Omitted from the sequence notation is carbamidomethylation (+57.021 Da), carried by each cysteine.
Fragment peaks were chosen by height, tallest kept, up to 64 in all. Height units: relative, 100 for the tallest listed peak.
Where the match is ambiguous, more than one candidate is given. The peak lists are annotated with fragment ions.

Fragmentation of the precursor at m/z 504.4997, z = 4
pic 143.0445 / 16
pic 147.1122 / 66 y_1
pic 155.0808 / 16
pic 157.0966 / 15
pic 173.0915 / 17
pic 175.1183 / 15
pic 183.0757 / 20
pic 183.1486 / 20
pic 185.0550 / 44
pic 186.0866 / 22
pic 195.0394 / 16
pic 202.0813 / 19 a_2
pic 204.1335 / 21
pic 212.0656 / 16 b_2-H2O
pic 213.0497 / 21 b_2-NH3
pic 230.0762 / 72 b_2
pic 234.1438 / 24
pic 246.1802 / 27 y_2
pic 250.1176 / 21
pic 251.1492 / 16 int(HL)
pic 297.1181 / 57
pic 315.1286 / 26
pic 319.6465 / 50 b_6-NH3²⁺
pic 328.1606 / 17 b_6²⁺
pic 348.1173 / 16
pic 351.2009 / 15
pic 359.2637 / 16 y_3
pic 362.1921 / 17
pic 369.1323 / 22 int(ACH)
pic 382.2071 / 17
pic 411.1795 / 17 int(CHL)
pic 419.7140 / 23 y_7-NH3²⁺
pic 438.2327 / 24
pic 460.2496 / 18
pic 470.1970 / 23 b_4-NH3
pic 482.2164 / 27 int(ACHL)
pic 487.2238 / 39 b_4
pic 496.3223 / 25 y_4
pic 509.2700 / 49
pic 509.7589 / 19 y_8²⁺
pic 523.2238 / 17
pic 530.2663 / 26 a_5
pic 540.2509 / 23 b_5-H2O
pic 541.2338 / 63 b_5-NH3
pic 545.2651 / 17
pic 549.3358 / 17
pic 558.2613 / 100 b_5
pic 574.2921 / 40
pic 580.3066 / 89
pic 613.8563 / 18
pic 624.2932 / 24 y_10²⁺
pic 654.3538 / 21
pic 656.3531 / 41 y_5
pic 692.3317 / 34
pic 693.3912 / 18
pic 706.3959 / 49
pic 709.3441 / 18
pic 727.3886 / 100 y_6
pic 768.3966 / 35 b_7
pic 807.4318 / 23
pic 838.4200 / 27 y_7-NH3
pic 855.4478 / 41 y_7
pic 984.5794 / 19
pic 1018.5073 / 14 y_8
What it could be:
1) DNTRAPIDNYQACHLVK [almost certain, 99%]
Modified residues: only the fixed ones
Monoisotopic mass: 2013.9691 Da
Error: +0.3 ppm
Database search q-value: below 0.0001
Residues whose order the peaks leave open: D1-N2, T3-R4, D8-N9
Probably co-isolated: EANLAASFGK/2 at m/z 504.26, with y_2 204.1335; b_3 315.1286; y_3 351.2009; y_4 438.2327; y_5 509.2700; y_6 580.3066; y_7 693.3912; y_8 807.4318

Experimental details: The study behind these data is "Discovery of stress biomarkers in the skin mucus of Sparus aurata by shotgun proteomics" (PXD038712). Derived from Sparus aurata. Sample details: material: skin mucus; treatment: hypoxia. Proteins were cut into peptides with trypsin. For these measurements the instrument was Q Exactive.